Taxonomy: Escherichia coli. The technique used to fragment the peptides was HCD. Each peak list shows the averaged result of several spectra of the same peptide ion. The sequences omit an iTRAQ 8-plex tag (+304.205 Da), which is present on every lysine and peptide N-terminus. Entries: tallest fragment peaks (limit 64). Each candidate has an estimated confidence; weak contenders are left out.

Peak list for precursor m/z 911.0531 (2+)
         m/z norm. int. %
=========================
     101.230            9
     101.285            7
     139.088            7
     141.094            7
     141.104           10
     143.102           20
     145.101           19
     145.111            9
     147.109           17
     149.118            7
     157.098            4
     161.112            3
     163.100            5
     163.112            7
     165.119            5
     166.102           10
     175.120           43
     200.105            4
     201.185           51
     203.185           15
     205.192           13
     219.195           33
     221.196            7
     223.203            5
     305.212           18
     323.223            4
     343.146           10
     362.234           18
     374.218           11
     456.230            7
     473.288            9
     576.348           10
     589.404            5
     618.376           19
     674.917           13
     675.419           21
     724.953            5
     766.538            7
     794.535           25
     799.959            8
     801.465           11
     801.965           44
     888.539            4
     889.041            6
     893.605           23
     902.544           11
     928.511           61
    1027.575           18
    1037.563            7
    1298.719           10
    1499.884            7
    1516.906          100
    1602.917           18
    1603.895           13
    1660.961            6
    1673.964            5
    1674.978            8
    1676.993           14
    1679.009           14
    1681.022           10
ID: GKVPMNIVAQR
Conf.: 99%
Mods: only the fixed ones | Monoisotopic mass: 1820.0916 Da | Matched intensity: 35% | Source protein: Trigger factor (tig, P0A850) | Taxon: Escherichia coli | Residues whose order the peaks leave open: P4-N6, A9-Q10
Assignments:
y1: 175.120
tag ion: 305.212
internal PMN: 343.146
b1: 362.234
y3: 374.218
internal PMNI: 456.230
y4: 473.288
b6^2: 618.376
b7^2: 674.917
b7^2+i: 675.419
a2: 766.538
b2: 794.535
b3: 893.605
p-17^2: 902.544
y8: 928.511
y9: 1027.575